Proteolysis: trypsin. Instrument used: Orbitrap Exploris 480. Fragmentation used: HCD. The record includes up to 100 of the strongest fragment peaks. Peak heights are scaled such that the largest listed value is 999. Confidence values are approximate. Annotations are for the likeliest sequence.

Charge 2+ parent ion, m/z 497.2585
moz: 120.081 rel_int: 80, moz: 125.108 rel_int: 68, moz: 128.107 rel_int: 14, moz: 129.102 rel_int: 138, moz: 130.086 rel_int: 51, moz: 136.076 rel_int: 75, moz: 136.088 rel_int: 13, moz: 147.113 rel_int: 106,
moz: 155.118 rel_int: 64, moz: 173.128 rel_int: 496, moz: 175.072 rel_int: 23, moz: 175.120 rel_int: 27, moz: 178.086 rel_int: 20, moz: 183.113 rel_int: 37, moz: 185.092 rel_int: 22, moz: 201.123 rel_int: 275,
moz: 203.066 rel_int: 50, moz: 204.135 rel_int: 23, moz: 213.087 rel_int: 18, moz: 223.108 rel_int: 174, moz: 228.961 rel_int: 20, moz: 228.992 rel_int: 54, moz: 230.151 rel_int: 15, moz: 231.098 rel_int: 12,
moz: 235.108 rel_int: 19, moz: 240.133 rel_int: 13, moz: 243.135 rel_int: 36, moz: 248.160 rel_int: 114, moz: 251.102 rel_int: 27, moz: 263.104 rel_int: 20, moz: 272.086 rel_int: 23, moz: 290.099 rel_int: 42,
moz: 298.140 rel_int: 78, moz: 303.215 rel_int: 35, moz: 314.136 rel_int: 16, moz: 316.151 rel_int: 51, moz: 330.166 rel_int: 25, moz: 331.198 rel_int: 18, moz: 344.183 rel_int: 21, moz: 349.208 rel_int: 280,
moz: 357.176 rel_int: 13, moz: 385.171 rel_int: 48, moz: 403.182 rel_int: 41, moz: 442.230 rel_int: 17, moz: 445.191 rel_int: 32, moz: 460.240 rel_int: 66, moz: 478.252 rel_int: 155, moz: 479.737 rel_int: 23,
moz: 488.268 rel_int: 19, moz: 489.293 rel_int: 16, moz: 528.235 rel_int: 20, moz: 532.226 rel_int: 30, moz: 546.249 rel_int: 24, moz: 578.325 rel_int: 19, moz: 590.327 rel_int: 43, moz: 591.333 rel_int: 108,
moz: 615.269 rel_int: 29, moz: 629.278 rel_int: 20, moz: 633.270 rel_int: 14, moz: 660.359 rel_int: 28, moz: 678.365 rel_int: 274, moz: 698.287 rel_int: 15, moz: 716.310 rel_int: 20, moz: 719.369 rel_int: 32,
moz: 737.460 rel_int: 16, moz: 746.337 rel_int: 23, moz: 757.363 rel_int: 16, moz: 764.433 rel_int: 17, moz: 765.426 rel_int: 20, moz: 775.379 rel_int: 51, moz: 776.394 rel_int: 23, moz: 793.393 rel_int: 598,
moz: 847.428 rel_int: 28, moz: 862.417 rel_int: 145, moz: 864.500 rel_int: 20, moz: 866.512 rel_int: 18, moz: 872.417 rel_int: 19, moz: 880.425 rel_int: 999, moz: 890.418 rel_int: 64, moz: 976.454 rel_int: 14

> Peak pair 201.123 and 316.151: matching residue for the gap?
Gap: 115.028 | Match: aspartate (D) | Residue mass: 115.027

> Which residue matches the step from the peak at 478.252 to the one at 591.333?
Gap of 113.081 observed, consistent with residue mass 113.084 for leucine or isoleucine (L/I).

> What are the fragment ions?
- 147.11: y1
- 248.16: y2
- 349.21: y3
- 478.25: y4
- 591.33: y5
- 678.37: y6
- 793.39: y7
- 880.43: y8
- 201.12: b2
- 316.15: b3
- 403.18: b4
- 129.10: y1-H2O
- 130.09: y1-NH3
- 230.15: y2-H2O
- 331.20: y3-H2O
- 460.24: y4-H2O
- 660.36: y6-H2O
- 775.38: y7-H2O
- 862.42: y8-H2O
- 183.11: b2-H2O
- 298.14: b3-H2O
- 385.17: b4-H2O
- 173.13: a2
- 175.07: int. SD-CO
- 203.07: int. SD
- 213.09: int. ET-H2O
- 231.10: int. ET
- 243.14: int. LE
- 272.09: int. SDS-H2O
- 290.10: int. SDS
- 330.17: int. SLE
- 344.18: int. LET
- 445.19: int. DSLE

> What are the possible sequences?
LSDSLETTK [99%]

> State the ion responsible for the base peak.
The identity of the m/z 880.425 peak is y8: the last 8 residues (SDSLETTK), charge 1+.

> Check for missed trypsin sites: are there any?
None were missed.

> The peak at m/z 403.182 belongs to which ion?
The annotation at m/z 403.182 is b4, which stands for the first 4 residues (LSDS), charge 1+.